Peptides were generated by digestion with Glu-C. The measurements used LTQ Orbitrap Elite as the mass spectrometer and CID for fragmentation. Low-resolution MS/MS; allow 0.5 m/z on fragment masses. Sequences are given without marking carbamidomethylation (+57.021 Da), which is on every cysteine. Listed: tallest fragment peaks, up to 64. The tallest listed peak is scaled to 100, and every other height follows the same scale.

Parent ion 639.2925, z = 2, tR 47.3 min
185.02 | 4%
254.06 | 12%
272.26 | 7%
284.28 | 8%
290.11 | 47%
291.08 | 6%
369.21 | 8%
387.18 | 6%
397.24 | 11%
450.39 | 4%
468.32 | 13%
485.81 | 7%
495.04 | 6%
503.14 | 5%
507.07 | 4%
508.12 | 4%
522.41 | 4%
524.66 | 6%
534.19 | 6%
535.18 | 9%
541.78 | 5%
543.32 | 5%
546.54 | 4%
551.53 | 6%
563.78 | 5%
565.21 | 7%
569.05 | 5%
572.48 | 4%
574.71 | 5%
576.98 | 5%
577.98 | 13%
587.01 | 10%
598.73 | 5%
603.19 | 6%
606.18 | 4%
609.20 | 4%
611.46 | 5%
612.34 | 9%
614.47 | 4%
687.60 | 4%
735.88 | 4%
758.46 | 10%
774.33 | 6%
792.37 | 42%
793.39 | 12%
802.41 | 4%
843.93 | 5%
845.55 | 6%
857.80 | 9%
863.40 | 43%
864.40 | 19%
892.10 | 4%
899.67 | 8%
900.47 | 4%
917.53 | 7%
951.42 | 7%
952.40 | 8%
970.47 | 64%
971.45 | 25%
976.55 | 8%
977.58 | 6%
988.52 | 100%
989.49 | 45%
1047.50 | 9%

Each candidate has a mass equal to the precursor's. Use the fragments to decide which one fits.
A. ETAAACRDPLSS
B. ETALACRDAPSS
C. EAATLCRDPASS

B - ETALACRDAPSS. Per candidate, the matched b and y ions number 6 for A, 14 for B and 9 for C.

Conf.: 0.99
Peak annotations: 284.28 is b3-H2O; 290.11 is y3; 387.18 is a4; 397.24 is b4-H2O; 468.32 is b5-H2O; 577.98 is b11-H2O²⁺; 587.01 is b11²⁺; 792.37 is y7; 793.39 is y7 M+1; 802.41 is b7; 863.40 is y8; 864.40 is y8 M+1; 917.53 is b8; 970.47 is b9-H2O; 976.55 is y9; 977.58 is y9 M+1; 988.52 is b9; 989.49 is b9 M+1; 1047.50 is y10